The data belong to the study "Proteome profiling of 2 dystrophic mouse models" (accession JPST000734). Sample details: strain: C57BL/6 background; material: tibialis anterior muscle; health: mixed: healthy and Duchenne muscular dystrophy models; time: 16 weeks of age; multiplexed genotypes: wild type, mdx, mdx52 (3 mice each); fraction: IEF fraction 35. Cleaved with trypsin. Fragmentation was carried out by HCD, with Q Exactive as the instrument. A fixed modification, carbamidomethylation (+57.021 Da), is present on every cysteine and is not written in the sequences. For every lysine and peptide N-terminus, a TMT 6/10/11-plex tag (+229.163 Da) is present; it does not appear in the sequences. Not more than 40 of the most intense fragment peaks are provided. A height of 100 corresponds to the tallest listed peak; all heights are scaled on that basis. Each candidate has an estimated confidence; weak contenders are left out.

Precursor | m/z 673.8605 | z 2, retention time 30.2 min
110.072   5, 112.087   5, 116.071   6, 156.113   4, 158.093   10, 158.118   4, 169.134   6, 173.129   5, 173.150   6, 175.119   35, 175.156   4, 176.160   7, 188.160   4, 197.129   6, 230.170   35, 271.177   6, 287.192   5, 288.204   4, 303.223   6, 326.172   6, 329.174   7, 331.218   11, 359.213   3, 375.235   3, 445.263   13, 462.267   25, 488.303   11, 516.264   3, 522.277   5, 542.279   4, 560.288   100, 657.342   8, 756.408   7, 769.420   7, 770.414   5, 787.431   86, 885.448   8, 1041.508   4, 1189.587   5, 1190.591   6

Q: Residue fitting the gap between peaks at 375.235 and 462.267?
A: The residue mass of serine (S) is 87.032, which matches the gap of 87.032.

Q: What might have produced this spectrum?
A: TNDPVESSLR
Estimated probability: 99%

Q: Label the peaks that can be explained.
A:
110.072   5 ?, 112.087   5 imm. R-NH3, 116.071   6 ?, 156.113   4 ?, 158.093   10 y1-NH3, 158.118   4 ?, 169.134   6 int(PV-CO), 173.129   5 ?, 173.150   6 ?, 175.119   35 y1, 175.156   4 ?, 176.160   7 ?, 188.160   4 ?, 197.129   6 int(PV), 230.170   35 intact tag, 271.177   6 y2-NH3, 287.192   5 ?, 288.204   4 y2, 303.223   6 a1, 326.172   6 int(PVE), 329.174   7 ?, 331.218   11 b1, 359.213   3 ?, 375.235   3 y3, 445.263   13 b2, 462.267   25 y4, 488.303   11 ?, 516.264   3 ?, 522.277   5 ?, 542.279   4 b3-H2O, 560.288   100 b3, 657.342   8 b4, 756.408   7 b5, 769.420   7 y7-H2O, 770.414   5 ?, 787.431   86 y7, 885.448   8 b6, 1041.508   4 b8-H2O, 1189.587   5 ?, 1190.591   6 ?

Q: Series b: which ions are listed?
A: b1, b2, b3, b4, b5 and b6.

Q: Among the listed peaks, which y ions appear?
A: y1, y2, y3, y4 and y7.

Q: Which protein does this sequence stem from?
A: Ankyrin-3 (Ank3, G5E8K5), residues 1321 to 1330.

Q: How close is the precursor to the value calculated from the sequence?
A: The deviation from the calculated m/z of 673.8593 is +1.8 ppm.